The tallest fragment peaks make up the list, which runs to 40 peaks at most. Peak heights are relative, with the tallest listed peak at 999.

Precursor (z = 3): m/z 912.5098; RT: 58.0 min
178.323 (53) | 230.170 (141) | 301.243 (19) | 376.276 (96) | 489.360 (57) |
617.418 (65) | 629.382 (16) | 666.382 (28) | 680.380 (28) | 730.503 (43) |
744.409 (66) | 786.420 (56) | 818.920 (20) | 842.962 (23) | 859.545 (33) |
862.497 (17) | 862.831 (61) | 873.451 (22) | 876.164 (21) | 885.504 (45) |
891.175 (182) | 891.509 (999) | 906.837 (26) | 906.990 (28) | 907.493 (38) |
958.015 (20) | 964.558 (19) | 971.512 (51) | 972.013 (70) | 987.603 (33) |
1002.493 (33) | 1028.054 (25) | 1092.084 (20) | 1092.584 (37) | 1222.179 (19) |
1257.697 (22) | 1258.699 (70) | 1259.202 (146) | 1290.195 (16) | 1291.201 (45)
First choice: [TMT6plex]-AQK[Lactyl]DEEK[TMT6plex]M[Oxidation]EIQEIQLK[TMT6plex]
Match confidence: 75%
Alternative assignments: something unlisted - 25%
Precursor neutral mass: 2734.508 Da
Explained peaks: [(230.170, "tag ion"), (376.276, "y1"), (489.360, "y2"), (617.418, "y3"), (629.382, "b3"), (680.380, "b7++"), (730.503, "y4"), (744.409, "b4"), (859.545, "y5"), (873.451, "b5"), (891.175, "prec-CH4SO+++"), (906.837, "prec-NH3+++"), (987.603, "y6"), (1002.493, "b6")]

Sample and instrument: The sample was sourced from Mus musculus. Experimental condition: strain: C57BL/6J; material: quadriceps muscle; extract: TiO2 phosphopeptide enrichment (acetyl-lysine flow-through); sex: male; mixed groups: young, aged, aged + Corylin, pooled reference. The proteins were cleaved with trypsin. Mass spectrometer: Orbitrap Fusion Lumos.